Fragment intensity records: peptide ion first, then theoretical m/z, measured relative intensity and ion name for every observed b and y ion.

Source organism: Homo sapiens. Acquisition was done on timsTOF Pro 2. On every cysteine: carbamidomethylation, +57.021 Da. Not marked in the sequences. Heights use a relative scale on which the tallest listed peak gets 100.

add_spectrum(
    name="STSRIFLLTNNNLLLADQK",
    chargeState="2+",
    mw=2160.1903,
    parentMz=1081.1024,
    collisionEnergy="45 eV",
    x=[275.171, 390.198, 461.235, 574.320, 1028.573, 1243.664, 1247.674],
    height=[75, 100, 100, 39, 44, 69, 27],
    ann=["y2", "y3", "y4", "y5", "y9", "y11", "b11"]
)

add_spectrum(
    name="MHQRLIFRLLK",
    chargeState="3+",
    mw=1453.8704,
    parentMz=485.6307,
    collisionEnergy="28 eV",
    x=[269.107, 277.137, 373.281, 529.382, 529.863, 541.806, 593.893, 598.348, 654.890, 662.422, 666.350, 676.450, 789.535, 902.619],
    height=[26, 25, 2, 27, 26, 24, 32, 49, 24, 100, 13, 25, 17, 12],
    ann=["b2", "b4^2+", "y3", "y4", "y8^2+", "b8^2+", "y9^2+", "b9^2+", "b10^2+", "y10^2+", "b5", "y5", "y6", "y7"]
)

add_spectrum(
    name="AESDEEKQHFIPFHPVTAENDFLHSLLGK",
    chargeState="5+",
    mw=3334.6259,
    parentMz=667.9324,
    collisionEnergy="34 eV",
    x=[201.087, 317.218, 327.700, 384.242, 430.302, 457.777, 515.290, 517.334, 572.311, 601.260, 636.833, 654.393, 657.802, 661.231, 672.351, 722.875, 767.477, 772.409, 820.936, 848.392, 889.465, 914.546, 917.385, 996.976, 1011.526, 1029.573, 1068.068, 1097.016, 1143.616, 1201.512, 1211.551, 1272.658, 1314.596, 1343.695, 1444.743, 1640.864],
    height=[39, 38, 100, 11, 40, 77, 82, 64, 74, 49, 45, 52, 90, 40, 60, 45, 44, 40, 70, 73, 29, 38, 29, 46, 67, 50, 26, 56, 43, 40, 39, 27, 25, 5, 25, 38],
    ann=["b2", "y3", "y6^2+", "y7^2+", "y4", "y8^2+", "y9^2+", "y5", "y10^2+", "b10^2+", "y11^2+", "y6", "b11^2+", "b6", "y12^2+", "y13^2+", "y7", "y14^2+", "y15^2+", "b14^2+", "y16^2+", "y8", "b8", "b17^2+", "y18^2+", "y9", "y19^2+", "b19^2+", "y10", "b10", "b21^2+", "y11", "b11", "y12", "y13", "y15"]
)